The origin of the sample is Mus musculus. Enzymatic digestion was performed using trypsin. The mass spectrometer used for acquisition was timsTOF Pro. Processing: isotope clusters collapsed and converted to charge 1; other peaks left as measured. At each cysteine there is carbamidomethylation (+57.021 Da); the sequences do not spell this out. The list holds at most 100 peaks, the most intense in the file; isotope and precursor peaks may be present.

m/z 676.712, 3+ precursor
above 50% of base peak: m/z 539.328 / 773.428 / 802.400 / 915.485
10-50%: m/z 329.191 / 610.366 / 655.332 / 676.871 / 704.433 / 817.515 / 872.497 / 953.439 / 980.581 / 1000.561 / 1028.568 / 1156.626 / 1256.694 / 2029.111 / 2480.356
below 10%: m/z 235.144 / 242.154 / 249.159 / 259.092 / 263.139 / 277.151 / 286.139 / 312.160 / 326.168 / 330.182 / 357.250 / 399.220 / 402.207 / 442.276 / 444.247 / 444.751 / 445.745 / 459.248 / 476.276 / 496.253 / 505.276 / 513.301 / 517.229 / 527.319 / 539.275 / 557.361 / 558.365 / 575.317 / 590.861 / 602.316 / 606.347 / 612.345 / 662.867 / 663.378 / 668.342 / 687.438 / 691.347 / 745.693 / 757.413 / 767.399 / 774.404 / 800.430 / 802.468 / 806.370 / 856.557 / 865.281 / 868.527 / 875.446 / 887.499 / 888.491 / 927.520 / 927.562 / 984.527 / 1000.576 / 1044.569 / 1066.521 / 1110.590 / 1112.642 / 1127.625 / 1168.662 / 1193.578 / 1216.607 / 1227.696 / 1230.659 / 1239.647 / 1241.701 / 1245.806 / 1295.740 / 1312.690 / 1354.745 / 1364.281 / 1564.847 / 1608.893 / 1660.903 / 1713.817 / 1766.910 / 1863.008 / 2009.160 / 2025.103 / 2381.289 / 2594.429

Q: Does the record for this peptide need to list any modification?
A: No, there is none to report.

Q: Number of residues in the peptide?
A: Residues: 18.

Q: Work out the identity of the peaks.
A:
329.191  y3
442.276  y4
539.328  y5
610.366  y6
773.428  y7
872.497  y8
1000.561  y9
655.332  b6
802.400  b7
915.485  b8
1028.568  b9
1156.626  b10
774.404  a7
1000.576  a9
235.144  int. VY-CO
263.139  int. VY

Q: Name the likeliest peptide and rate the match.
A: CGRPLAFLLQVYAPLPGR
Assignment confidence: 99%

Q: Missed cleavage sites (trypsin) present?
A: None.

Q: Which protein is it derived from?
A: Programmed cell death protein 2 (Pdcd2, P46718), residues 54 to 71; number of other genes with the same peptide: 1.

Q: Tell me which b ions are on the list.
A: b6, b7, b8, b9 and b10.